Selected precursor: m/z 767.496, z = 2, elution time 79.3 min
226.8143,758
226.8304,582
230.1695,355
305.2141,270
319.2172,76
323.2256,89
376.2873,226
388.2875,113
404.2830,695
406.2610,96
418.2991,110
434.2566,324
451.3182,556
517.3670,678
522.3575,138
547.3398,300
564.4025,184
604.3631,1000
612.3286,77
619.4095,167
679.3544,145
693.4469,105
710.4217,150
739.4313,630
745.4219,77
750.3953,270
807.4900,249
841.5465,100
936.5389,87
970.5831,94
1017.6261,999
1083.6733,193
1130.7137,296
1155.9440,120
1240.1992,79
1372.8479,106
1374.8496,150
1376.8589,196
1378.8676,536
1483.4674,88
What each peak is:
y1 +K(+304.21): 451.3182
y2 +L: 564.4025
y3 +E: 693.4469
y4 +N: 807.4900
y6 +PL: 1017.6261
y7 +L: 1130.7137
b1 +(+304.21)-V: 404.2830
b2 +L: 517.3670
b5 +PLN: 841.5465
b6 +E: 970.5831
b7 +L: 1083.6733
a1: 376.2873
whole tag: 305.2141
Assignment: (+304.21)-VLPLNELK(+304.21) (99%)
Mods: a TMTpro tag on the N-terminus and a TMTpro tag on K8
Calculated mass: 1532.9787 Da
Bond coverage: 6 of 7
Order taken from the database: P3-L4

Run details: Protease: trypsin. Instrument for these spectra: Orbitrap Fusion Lumos.